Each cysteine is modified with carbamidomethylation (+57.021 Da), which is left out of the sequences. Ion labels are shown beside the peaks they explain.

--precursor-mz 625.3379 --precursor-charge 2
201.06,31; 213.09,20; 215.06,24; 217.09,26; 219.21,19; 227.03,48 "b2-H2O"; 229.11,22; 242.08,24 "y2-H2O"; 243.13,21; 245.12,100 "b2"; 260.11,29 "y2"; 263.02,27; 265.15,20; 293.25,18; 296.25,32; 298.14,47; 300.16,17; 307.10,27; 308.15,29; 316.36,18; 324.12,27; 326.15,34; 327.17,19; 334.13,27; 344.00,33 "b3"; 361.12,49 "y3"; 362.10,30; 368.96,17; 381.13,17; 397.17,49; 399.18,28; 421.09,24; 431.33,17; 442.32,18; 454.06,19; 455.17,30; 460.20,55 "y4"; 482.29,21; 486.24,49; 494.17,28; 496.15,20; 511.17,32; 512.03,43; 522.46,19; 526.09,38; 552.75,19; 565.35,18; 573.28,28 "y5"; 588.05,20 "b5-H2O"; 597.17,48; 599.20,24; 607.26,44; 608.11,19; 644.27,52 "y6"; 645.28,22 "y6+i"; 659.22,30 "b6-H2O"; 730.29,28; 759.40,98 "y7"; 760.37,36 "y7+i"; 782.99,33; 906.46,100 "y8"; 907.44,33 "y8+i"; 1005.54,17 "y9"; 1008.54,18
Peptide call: EDVFDAIVTLK, probability 99%
Molecular formula: C57H92N12O19
Theoretical neutral mass: 1248.6602 Da
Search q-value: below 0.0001
Organism: Bacillus subtilis
Precursor neutral mass: 1248.661 Da
Order taken from the database: E1-D2, L10-K11

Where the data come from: The biological source of the sample is Bacillus subtilis subsp. subtilis NCIB 3610 = ATCC 6051 = DSM 10. The sample: strain: NCIB 3610; material: pellicle biofilm cells; time: 32 h. Peptides were generated by digestion with trypsin. Precursors were fragmented using HCD. Fragment tolerance: 0.5 m/z.